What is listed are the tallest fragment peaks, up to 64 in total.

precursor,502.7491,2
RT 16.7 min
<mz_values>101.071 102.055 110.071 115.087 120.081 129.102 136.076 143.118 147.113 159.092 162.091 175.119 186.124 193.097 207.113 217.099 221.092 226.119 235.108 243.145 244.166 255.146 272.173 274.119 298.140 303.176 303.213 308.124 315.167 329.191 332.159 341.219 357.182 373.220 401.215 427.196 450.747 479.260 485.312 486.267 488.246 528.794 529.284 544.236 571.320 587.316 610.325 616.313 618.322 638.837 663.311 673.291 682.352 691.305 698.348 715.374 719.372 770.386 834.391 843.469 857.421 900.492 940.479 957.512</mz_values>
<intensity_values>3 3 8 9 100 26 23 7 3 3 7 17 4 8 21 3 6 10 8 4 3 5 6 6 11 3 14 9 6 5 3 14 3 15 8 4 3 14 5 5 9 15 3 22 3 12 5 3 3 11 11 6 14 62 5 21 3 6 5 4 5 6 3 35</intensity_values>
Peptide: FSGPSGMPPK (confidence 99%)
Calculated mass: 1003.4797 Da
Explained intensity: 30%
Backbone bonds with an ion: 8 of 9
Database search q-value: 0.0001
Residues whose order the peaks leave open: G6-M7
Matched peaks: y1 = 147.113, y2 = 244.166, y3 = 341.219, y5 = 529.284, y6 = 616.313, y7^2 = 357.182, y8 = 770.386, y9 = 857.421, b2 = 235.108, y1-H2O = 129.102, b2-H2O = 217.099, b3-H2O = 274.119, a2 = 207.113, immonium F = 120.081

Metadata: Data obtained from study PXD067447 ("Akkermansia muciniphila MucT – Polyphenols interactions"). Sample organism: Akkermansia muciniphila ATCC BAA-835. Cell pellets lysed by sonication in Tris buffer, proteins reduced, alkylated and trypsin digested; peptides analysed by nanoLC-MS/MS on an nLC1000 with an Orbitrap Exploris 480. The proteins had been digested by trypsin. Acquisition details: instrument Orbitrap Exploris 480, fragmentation HCD.